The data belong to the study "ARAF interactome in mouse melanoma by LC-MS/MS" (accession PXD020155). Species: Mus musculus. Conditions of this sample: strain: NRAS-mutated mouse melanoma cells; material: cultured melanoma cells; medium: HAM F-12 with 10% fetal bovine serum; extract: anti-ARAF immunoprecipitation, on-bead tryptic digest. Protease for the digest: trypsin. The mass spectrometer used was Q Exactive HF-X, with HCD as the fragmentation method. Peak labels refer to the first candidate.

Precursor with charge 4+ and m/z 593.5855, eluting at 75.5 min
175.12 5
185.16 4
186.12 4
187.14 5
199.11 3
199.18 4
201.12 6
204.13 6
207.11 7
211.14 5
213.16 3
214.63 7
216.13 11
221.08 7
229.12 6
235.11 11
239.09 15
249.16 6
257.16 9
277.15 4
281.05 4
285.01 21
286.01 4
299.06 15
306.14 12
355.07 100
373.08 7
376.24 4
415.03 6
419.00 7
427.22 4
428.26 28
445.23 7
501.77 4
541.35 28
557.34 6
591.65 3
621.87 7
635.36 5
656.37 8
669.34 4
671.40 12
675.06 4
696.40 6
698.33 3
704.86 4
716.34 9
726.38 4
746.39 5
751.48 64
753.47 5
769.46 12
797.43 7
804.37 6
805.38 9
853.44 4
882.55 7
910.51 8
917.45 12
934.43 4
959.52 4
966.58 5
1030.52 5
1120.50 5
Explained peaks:
175.12: y1
428.26: y4
214.63: y4(2+)
541.35: y5
751.48: y7
376.24: y7(2+)
557.34: y10(2+)
621.87: y11(2+)
671.40: y12(2+)
696.40: y18(3+)
804.37: b8
917.45: b9
1030.52: b10
Call: GGGISM(ox)RELIVEFSKPLLPVGR
Certainty: 0.90
Molecular formula: C106H179N29O30S; Cleavages seen: 10 of 21; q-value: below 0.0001; Protein match: Eukaryotic translation initiation factor 4 gamma, 3 (Eif4g3, A0AAA9WW03); Species: Mus musculus; Observed mass: 2370.313 Da